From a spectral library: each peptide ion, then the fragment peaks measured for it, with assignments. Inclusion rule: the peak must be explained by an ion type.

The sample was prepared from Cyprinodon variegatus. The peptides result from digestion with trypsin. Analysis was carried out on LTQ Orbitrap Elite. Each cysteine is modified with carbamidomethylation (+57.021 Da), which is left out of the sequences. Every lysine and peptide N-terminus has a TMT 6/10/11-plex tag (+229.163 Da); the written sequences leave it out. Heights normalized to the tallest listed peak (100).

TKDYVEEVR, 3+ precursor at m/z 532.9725
803.502 | 100 (b(3))
175.119 | 63 (y(1))
230.170 | 60 (tag ion)
274.188 | 59 (y(2))
966.565 | 43 (b(4))
794.403 | 42 (y(6))
1194.675 | 33 (b(6))
1065.636 | 30 (b(5))
1037.641 | 23 (a(5))
1323.714 | 18 (b(7))
403.229 | 16 (y(3))
158.092 | 15 (y(1)-NH3)
136.076 | 14 (Imm-Y)
257.161 | 12 (y(2)-NH3)
102.055 | 8 (Imm-E)
331.218 | 7 (b(1))
631.339 | 6 (y(5))
112.087 | 5 (Imm-R-NH3)
Confidence in the match: 99%

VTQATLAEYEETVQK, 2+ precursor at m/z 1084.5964
230.170 | 100 (tag ion)
558.345 | 36 (b(3))
329.239 | 35 (b(1))
504.334 | 33 (y(2))
301.244 | 32 (a(1))
629.381 | 28 (b(4))
730.428 | 27 (b(5))
430.287 | 25 (b(2))
376.275 | 17 (y(1))
914.547 | 14 (b(7))
601.386 | 13 (a(4))
530.349 | 11 (a(3))
1043.589 | 10 (b(8))
603.402 | 10 (y(3))
843.507 | 9 (b(6))
704.445 | 9 (y(4))
702.435 | 8 (a(5))
712.416 | 7 (b(5)-H2O)
944.523 | 7 (y(6)-H2O)
833.488 | 7 (y(5))
1464.728 | 7 (b(11))
Confidence in the match: 99%

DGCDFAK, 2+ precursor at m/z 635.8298
230.170 | 100 (tag ion)
677.276 | 79 (b(4))
1270.651 | 52 (parent)
376.276 | 48 (y(1))
345.197 | 27 (b(1))
594.381 | 27 (y(3))
824.344 | 20 (b(5))
447.313 | 19 (y(2))
926.458 | 14 (y(6))
796.351 | 14 (a(5))
534.254 | 12 (a(3))
895.382 | 12 (b(6))
562.248 | 9 (b(3))
709.407 | 8 (y(4))
867.385 | 7 (a(6))
402.218 | 7 (b(2))
374.224 | 6 (a(2))
120.081 | 3 (Imm-F)
Confidence in the match: 99%

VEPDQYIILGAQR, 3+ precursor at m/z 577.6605
798.418 | 100 (b(5))
136.076 | 99 (Imm-Y)
670.362 | 99 (b(4))
657.402 | 74 (y(6))
458.282 | 65 (b(2))
544.321 | 55 (y(5))
431.235 | 52 (y(4))
961.480 | 45 (b(6))
230.170 | 31 (tag ion)
329.239 | 27 (b(1))
175.119 | 24 (y(1))
770.486 | 21 (y(7))
933.480 | 20 (a(6))
286.150 | 19 (y(2)-NH3)
770.422 | 19 (a(5))
101.070 | 13 (Imm-Q)
Confidence in the match: 99%